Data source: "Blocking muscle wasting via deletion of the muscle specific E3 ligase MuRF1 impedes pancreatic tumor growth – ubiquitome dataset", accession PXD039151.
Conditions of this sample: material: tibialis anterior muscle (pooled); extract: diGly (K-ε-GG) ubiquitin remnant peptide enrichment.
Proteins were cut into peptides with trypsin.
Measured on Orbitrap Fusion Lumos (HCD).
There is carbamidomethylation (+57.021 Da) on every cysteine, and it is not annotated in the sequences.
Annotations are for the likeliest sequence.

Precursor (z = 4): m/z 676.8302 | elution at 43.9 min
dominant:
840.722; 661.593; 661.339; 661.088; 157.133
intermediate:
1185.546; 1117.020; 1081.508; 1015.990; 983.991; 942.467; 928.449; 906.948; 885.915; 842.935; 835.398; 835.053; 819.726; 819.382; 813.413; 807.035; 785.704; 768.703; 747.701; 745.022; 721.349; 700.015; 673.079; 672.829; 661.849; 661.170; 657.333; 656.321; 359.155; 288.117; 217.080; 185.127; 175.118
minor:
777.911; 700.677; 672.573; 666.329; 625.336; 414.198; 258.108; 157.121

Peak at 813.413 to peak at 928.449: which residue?
The match is aspartate (D): gap 115.036, residue mass 115.027.

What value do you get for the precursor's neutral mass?
Computed: 2703.292 Da. Method: (m/z − 1.00728) × 4.

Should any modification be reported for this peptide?
Yes, it carries oxidation on M8.

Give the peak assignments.
157.133 = a2, 175.118 = y1, 185.127 = b2, 217.080 = internal-TD, 258.108 = internal-EQ, 288.117 = internal-TDA, 359.155 = internal-TDAA, 625.336 = y5, 657.333 = y11²⁺, 672.573 = prec-NH3⁴⁺, 672.829 = prec-NH3⁴⁺ isotope, 673.079 = prec-NH3⁴⁺ 2nd isotope, 721.349 = y18³⁺, 745.022 = y19³⁺, 768.703 = y20³⁺, 777.911 = y13²⁺, 807.035 = y21³⁺, 813.413 = y7, 840.722 = y22³⁺, 906.948 = y15²⁺, 928.449 = y8, 942.467 = y16²⁺, 983.991 = y17-CH4SO²⁺, 1015.990 = y17²⁺, 1081.508 = y18²⁺, 1117.020 = y19²⁺, 1185.546 = y10

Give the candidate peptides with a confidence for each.
AITDAAMM(+15.99)AEELKKEQDTSAHLER, 0.85 / AITDAAM(+15.99)MAEELKKEQDTSAHLER, 0.10
The doubt is over which residue is modified.

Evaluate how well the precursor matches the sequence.
Calculated m/z 676.8284 implies an error of +2.7 ppm.

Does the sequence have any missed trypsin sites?
2, C-terminal to K13 and K14.

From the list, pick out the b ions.
b2.

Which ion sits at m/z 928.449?
That peak, m/z 928.449, is y8: the last 8 residues (DTSAHLER), charge 1+.